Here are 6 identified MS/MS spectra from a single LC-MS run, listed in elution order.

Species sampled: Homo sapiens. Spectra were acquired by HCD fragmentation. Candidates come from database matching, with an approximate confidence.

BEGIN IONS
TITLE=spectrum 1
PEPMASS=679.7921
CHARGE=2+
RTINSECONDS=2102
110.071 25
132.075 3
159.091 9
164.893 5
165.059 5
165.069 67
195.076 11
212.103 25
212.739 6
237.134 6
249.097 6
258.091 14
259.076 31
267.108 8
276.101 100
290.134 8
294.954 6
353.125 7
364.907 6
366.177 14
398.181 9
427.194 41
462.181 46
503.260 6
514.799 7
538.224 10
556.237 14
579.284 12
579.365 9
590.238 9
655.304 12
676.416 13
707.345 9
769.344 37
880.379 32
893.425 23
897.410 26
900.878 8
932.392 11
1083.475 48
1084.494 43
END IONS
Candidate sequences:
1. M(ox)QWQNVEHVGD: almost certain
Theoretical neutral mass: 1357.5721 Da
Intensity explained: 69%
Bond coverage: 7 of 10
Protein: Vacuolar protein sorting-associated protein 53 homolog (VPS53, Q5VIR6)
Measured neutral mass: 1357.570 Da
Assigned peaks:
| m/z | ion |
|---|---|
| 276.101 | b2 |
| 1083.475 | y9 |
| 462.181 | b3 |
| 427.194 | y4 |
| 769.344 | y7 |
| 880.379 | y8-NH3 |
| 259.076 | b2-NH3 |
| 897.410 | y8 |
| 110.071 | immonium H |
| 212.103 | b2-CH4SO |
| 258.091 | b2-H2O |
| 366.177 | internal-VEH |
| 556.237 | y5 |
| 655.304 | y6 |
| 932.392 | b7 |
| 538.224 | y5-H2O |
| 159.091 | immonium W |
| 590.238 | b4 |
| 398.181 | b3-CH4SO |
| 290.134 | y3 |
| 267.108 | internal-EH |
| 237.134 | internal-HV |
| 249.097 | internal-EH-H2O |

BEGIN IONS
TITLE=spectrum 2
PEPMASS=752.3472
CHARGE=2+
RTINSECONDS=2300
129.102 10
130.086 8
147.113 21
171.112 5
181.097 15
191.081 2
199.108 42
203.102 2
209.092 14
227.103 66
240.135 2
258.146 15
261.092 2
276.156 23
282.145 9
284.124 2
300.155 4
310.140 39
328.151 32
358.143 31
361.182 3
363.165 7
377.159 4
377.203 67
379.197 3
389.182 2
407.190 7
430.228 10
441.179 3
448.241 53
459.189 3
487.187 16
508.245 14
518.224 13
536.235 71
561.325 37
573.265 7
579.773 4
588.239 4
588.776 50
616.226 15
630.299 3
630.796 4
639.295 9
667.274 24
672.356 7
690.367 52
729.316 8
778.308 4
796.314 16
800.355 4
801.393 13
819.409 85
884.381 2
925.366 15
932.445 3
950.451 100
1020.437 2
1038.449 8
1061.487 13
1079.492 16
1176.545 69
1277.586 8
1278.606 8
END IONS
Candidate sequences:
1. EPTPEMEELATEK: almost certain
Theoretical neutral mass: 1502.6810 Da
Intensity explained: 90%
Bond coverage: 11 of 12
Protein: Vacuolar protein sorting-associated protein 53 homolog (VPS53, Q5VIR6)
Measured neutral mass: 1502.680 Da
Assigned peaks:
| m/z | ion |
|---|---|
| 950.451 | y8 |
| 819.409 | y7 |
| 536.235 | b5-H2O |
| 1176.545 | y10 |
| 377.203 | y3 |
| 227.103 | b2 |
| 448.241 | y4 |
| 690.367 | y6 |
| 588.776 | y10++ |
| 199.108 | a2 |
| 310.140 | b3-H2O |
| 561.325 | y5 |
| 328.151 | b3 |
| 358.143 | internal-PEM |
| 667.274 | b6-H2O |
| 276.156 | y2 |
| 147.113 | y1 |
| 487.187 | internal-PEME |
| 796.314 | b7-H2O |
| 1079.492 | y9 |
| 616.226 | internal-PEMEE |
| 925.366 | b8-H2O |
| 258.146 | y2-H2O |
| 209.092 | b2-H2O |
| 801.393 | y7-H2O |
| 1061.487 | y9-H2O |
| 430.228 | y4-H2O |
| 129.102 | y1-H2O |
| 639.295 | y11++ |
| 130.086 | y1-NH3 |
| 1277.586 | y11 |
| 729.316 | internal-PEMEEL |
| 1038.449 | b9-H2O |
| 407.190 | b4-H2O |
| 672.356 | y6-H2O |
| 579.773 | y10-H2O++ |
| 300.155 | a3 |
| 630.796 | y11-H2O++ iso1 |
| 459.189 | internal-TPEM |
| 630.299 | y11-H2O++ |
| 932.445 | y8-H2O |
| 261.092 | internal-EM |

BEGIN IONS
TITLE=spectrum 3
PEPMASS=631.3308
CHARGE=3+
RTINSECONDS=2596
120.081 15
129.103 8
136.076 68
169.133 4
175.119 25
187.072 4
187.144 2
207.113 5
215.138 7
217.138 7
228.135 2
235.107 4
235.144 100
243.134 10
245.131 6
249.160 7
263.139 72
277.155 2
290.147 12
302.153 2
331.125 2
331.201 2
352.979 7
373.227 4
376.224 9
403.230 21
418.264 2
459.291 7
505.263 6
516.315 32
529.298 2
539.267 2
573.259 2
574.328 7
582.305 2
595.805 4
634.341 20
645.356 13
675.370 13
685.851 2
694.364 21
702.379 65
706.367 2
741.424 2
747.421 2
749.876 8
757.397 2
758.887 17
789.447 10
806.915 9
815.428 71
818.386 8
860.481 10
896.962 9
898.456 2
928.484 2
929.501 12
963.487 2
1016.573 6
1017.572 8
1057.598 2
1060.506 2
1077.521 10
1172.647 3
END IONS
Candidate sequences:
1. VYIESQDKNLGELIDR: almost certain
Theoretical neutral mass: 1890.9687 Da
Intensity explained: 79%
Bond coverage: 13 of 15
Protein: Vacuolar protein sorting-associated protein 53 homolog (VPS53, Q5VIR6)
Measured neutral mass: 1890.971 Da
Assigned peaks:
| m/z | ion |
|---|---|
| 235.144 | a2 |
| 263.139 | b2 |
| 815.428 | y14++ |
| 136.076 | immonium Y |
| 702.379 | y6 |
| 516.315 | y4 |
| 175.119 | y1 |
| 403.230 | y3 |
| 694.364 | y12++ |
| 758.887 | y13++ |
| 645.356 | y5 |
| 929.501 | y8 |
| 290.147 | y2 |
| 1077.521 | b9 |
| 243.134 | internal-IE |
| 376.224 | b3 |
| 896.962 | y15++ |
| 806.915 | y14-NH3++ |
| 749.876 | y13-H2O++ |
| 249.160 | internal-YI-CO |
| 215.138 | internal-IE-CO |
| 505.263 | b4 |
| 245.131 | b2-H2O |
| 595.805 | b10++ |
| 187.072 | internal-GE |
| 963.487 | b8 |
| 277.155 | internal-YI |
| 1060.506 | b9-NH3 |
| 331.125 | internal-SQD |
| 685.851 | y12-NH3++ |
| 539.267 | b9++ |
| 228.135 | internal-NL |
| 1057.598 | y9 |
| 529.298 | y9++ |

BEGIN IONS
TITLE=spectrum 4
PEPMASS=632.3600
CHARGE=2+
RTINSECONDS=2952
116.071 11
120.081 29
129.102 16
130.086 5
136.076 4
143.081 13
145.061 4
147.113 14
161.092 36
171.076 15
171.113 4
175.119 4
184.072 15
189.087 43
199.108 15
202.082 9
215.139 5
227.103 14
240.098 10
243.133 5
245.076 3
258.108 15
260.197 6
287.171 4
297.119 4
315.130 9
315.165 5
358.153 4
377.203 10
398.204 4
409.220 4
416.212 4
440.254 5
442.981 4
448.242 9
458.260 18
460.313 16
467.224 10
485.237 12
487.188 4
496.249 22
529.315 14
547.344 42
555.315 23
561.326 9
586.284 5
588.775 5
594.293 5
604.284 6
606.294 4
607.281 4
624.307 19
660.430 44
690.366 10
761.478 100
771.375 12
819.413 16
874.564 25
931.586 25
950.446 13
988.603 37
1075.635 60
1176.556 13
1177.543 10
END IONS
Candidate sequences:
1. TSSGGLTISSLLK: almost certain
Theoretical neutral mass: 1262.7082 Da
Intensity explained: 62%
Bond coverage: 10 of 12
Protein: Vacuolar protein sorting-associated protein 53 homolog (VPS53, Q5VIR6)
Measured neutral mass: 1262.705 Da
Assigned peaks:
| m/z | ion |
|---|---|
| 761.478 | y7 |
| 1075.635 | y11 |
| 660.430 | y6 |
| 189.087 | b2 |
| 547.344 | y5 |
| 988.603 | y10 |
| 161.092 | a2 |
| 931.586 | y9 |
| 874.564 | y8 |
| 460.313 | y4 |
| 129.102 | y1-H2O |
| 171.076 | b2-H2O |
| 258.108 | b3-H2O |
| 184.072 | internal-SGG-H2O |
| 147.113 | y1 |
| 529.315 | y11-H2O++ |
| 485.237 | b6-H2O |
| 315.130 | b4-H2O |
| 202.082 | internal-SGG |
| 260.197 | y2 |
| 130.086 | y1-NH3 |
| 215.139 | internal-LT |
| 315.165 | internal-SGGL |
| 586.284 | b7-H2O |
| 171.113 | internal-GL |
| 145.061 | internal-SG |

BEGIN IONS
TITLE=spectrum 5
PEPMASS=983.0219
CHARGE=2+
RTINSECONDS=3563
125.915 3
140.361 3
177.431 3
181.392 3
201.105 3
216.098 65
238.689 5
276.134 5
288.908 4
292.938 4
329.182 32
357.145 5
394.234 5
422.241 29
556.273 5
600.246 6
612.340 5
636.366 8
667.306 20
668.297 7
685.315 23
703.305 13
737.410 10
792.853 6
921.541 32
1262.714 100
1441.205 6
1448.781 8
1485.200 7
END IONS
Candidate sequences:
1. SQLSTGEPMIALTTIFQK: highly likely
Theoretical neutral mass: 1964.0289 Da
Intensity explained: 74%
Bond coverage: 8 of 17
Protein: Vacuolar protein sorting-associated protein 53 homolog (VPS53, Q5VIR6)
Measured neutral mass: 1964.029 Da
Assigned peaks:
| m/z | ion |
|---|---|
| 1262.714 | y11 |
| 216.098 | b2 |
| 329.182 | b3 |
| 921.541 | y8 |
| 422.241 | y3 |
| 685.315 | b7-H2O |
| 737.410 | y6 |
| 1448.781 | y13 |
| 636.366 | y5 |
| 556.273 | b6-H2O |
| 276.134 | internal-FQ |

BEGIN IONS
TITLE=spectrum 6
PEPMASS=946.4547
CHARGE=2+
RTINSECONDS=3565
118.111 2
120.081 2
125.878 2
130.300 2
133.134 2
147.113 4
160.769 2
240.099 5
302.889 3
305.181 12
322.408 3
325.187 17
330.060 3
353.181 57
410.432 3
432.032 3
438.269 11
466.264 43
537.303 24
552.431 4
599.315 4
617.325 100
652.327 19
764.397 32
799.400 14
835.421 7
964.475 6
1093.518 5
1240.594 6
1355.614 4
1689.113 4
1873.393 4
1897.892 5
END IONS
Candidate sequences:
1. (pyro)-QQILADFEEAFPSQGTK: almost certain
Theoretical neutral mass: 1890.9000 Da
Intensity explained: 90%
Bond coverage: 12 of 16
Protein: Vacuolar protein sorting-associated protein 53 homolog (VPS53, Q5VIR6)
Measured neutral mass: 1890.895 Da
Assigned peaks:
| m/z | ion |
|---|---|
| 617.325 | y6 |
| 353.181 | b3 |
| 466.264 | b4 |
| 764.397 | y7 |
| 537.303 | b5 |
| 652.327 | b6 |
| 325.187 | a3 |
| 799.400 | b7 |
| 305.181 | y3 |
| 438.269 | a4 |
| 835.421 | y8 |
| 1240.594 | y11 |
| 964.475 | y9 |
| 1093.518 | y10 |
| 240.099 | b2 |
| 599.315 | y6-H2O |
| 1355.614 | y12 |
| 147.113 | y1 |
| 120.081 | immonium F |